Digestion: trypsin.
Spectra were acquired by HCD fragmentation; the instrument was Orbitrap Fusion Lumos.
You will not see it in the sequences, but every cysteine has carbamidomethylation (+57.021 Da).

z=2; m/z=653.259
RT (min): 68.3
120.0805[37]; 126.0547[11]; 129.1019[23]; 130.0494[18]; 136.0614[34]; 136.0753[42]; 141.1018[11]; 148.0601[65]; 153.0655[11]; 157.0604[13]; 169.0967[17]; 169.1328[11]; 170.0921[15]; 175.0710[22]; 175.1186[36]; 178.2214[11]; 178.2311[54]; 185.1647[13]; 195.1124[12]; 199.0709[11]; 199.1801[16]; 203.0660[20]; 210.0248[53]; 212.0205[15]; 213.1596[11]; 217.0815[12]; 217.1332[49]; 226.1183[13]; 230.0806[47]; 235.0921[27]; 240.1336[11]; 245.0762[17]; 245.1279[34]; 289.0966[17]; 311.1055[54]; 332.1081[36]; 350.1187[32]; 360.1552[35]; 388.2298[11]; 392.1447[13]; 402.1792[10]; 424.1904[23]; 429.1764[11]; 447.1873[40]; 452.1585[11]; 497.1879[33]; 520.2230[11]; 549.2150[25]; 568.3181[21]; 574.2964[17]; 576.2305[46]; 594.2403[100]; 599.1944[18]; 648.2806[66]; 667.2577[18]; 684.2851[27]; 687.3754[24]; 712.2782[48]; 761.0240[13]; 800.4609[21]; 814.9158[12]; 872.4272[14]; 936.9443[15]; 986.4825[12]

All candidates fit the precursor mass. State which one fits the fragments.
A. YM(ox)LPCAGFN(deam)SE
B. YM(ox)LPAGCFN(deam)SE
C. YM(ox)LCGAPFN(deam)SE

The answer is C. b and y ions matched in the spectrum: 6 for A, 6 for B and 8 for C.

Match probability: 99%
Annotated peaks: 148.0601 -> y1, 235.0921 -> y2, 350.1187 -> y3, 497.1879 -> y4, 594.2403 -> y5, 311.1055 -> b2, 424.1904 -> b3, 712.2782 -> b6, 130.0494 -> y1-H2O, 217.0815 -> y2-H2O, 332.1081 -> y3-H2O, 576.2305 -> y5-H2O, 520.2230 -> b4-CH4SO, 648.2806 -> b6-CH4SO, 684.2851 -> a6, 226.1183 -> internal GAP, 289.0966 -> internal CGA, 360.1552 -> internal PFN(deam), 402.1792 -> internal LCGA, 447.1873 -> internal PFN(deam)S, 120.0805 -> F immonium, 136.0753 -> Y immonium